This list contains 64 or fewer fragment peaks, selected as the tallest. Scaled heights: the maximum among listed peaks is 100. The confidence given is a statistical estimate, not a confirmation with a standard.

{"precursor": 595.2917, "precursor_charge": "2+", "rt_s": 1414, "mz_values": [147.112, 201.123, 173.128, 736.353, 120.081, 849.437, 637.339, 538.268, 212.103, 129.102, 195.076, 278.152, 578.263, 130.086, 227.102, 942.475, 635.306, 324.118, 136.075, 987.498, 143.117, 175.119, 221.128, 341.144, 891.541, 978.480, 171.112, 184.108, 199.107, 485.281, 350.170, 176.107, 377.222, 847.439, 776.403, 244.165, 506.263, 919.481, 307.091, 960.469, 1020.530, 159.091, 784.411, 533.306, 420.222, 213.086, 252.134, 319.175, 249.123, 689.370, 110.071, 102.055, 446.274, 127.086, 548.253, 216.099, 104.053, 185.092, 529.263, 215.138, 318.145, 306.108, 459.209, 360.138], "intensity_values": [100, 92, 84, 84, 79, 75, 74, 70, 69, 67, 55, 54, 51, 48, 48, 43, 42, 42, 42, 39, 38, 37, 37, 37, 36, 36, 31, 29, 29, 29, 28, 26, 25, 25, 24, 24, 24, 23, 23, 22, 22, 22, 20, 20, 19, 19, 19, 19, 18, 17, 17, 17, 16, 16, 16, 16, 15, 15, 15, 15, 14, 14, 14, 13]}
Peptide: NPELTEEVMK [0.99]
Modified residues: none
Chemical formula: C50H84N12O19S
Explained intensity: 42%
Backbone bonds with an ion: 9 of 9
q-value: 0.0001
Precursor neutral mass: 1188.569 Da
Residues whose order the peaks leave open: none
Fragment matches:
102.055: imm. E
104.053: imm. M
129.102: y1-18
130.086: y1-17
147.112: y1
184.108: a2
195.076: b2-17
212.103: b2
278.152: y2
324.118: b3-17
341.144: b3
360.138: internal TEE
377.222: y3
459.209: internal TEEV
506.263: y4
529.263: y9-18^2
538.268: y9^2
635.306: y5
736.353: y6
849.437: y7
960.469: y8-18
978.480: y8

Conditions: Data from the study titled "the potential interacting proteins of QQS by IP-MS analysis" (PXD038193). Sample: Arabidopsis thaliana. Sample conditions: material: anthers; time: flower stage 12-15; genotype: QQS overexpression (35S:QQS-GFP); extract: anti-GFP immunoprecipitation. The protein sample was treated with trypsin for digestion. Spectra were acquired by HCD fragmentation; the instrument was LTQ.